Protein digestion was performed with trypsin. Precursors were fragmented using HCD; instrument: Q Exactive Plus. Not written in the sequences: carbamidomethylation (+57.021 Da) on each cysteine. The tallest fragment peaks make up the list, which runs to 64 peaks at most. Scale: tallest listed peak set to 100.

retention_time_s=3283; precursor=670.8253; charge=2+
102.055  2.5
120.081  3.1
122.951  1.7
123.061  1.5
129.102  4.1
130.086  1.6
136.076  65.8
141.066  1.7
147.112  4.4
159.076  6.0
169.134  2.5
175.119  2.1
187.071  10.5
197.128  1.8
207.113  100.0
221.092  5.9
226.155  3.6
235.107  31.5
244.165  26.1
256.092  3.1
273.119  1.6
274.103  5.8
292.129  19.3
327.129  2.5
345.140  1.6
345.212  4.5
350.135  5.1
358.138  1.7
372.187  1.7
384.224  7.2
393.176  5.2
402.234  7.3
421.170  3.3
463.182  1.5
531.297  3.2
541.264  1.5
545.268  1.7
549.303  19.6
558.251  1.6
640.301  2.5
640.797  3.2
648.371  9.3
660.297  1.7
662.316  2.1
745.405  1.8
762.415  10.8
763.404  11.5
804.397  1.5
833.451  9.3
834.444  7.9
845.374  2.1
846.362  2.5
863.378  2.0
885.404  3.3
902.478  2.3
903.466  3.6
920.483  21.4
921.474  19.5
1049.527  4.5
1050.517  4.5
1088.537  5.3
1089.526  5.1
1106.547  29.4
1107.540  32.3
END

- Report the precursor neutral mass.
  Applying (m/z − 1.00728) × 2 yields 1339.636 Da.

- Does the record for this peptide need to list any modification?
  No, none.

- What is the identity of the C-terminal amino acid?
  Lysine, i.e. K.

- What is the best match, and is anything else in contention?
  * AYGESANVFGTPK - 0.99

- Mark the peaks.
  102.055 -> immonium E; 120.081 -> immonium F; 129.102 -> y(1)-H2O; 130.086 -> y(1)-NH3; 136.076 -> immonium Y; 141.066 -> internal SA-H2O; 147.112 -> y(1); 159.076 -> internal SA; 187.071 -> internal GE; 207.113 -> a(2); 221.092 -> internal YG; 226.155 -> y(2)-H2O; 235.107 -> b(2); 244.165 -> y(2); 256.092 -> internal GES-H2O; 273.119 -> internal SAN; 274.103 -> internal GES; 292.129 -> b(3); 345.140 -> internal GESA; 345.212 -> y(3); 350.135 -> internal YGE; 372.187 -> internal SANV; 384.224 -> y(4)-H2O; 393.176 -> a(4); 402.234 -> y(4); 421.170 -> b(4); 531.297 -> y(5)-H2O; 545.268 -> y(11)-NH3++; 549.303 -> y(5); 648.371 -> y(6); 662.316 -> precursor-NH3++; 762.415 -> y(7); 833.451 -> y(8); 902.478 -> y(9)-H2O; 920.483 -> y(9); 1049.527 -> y(10); 1088.537 -> y(11)-H2O; 1089.526 -> y(11)-NH3; 1106.547 -> y(11)